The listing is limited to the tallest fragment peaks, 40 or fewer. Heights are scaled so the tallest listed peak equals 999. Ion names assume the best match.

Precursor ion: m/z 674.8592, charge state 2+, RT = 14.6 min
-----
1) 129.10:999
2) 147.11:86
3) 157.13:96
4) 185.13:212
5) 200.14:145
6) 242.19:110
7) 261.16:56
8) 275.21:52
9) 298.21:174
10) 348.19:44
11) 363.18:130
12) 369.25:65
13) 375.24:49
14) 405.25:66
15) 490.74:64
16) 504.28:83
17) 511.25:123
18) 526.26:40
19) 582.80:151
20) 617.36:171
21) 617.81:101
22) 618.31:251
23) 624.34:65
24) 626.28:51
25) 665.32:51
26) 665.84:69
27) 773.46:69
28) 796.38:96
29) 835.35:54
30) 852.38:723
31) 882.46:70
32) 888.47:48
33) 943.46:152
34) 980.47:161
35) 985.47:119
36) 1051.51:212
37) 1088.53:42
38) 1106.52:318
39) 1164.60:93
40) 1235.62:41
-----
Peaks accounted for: 129.10 [y1-H2O]; 147.11 [y1]; 157.13 [a2]; 185.13 [b2]; 200.14 [AK internal]; 261.16 [y2]; 298.21 [b3]; 348.19 [y3]; 369.25 [b4]; 490.74 [y8^2+]; 511.25 [y4]; 526.26 [y9^2+]; 582.80 [y10^2+]; 618.31 [y11^2+]; 626.28 [y5]; 835.35 [y7-NH3]; 852.38 [y7]; 980.47 [y8]; 1051.51 [y9]; 1164.60 [y10]; 1235.62 [y11]
Matches:
#1 IAIAKPEDYSNK (confidence 50%)
#2 LAIAKPEDYSNK (confidence 50%)
Probable second peptide in the scan: LKYFGDGYEKK/2 at m/z 674.35, with 242.19 [b2]; 275.21 [y2]; 405.25 [b3]; 624.34 [y5]; 796.38 [y7]; 943.46 [y8]; 1106.52 [y9]

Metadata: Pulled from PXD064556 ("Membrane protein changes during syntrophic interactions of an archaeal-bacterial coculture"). Species in the dataset: Nitratidesulfovibrio vulgaris str. Hildenborough and Methanococcus maripaludis S2. Sample conditions: treatment: monoculture; material: whole cells; medium: CCMA medium, anaerobic, 37 °C; time: stationary phase. Protease used: trypsin. Instrument used: Orbitrap Exploris 480. Fragmentation used: HCD.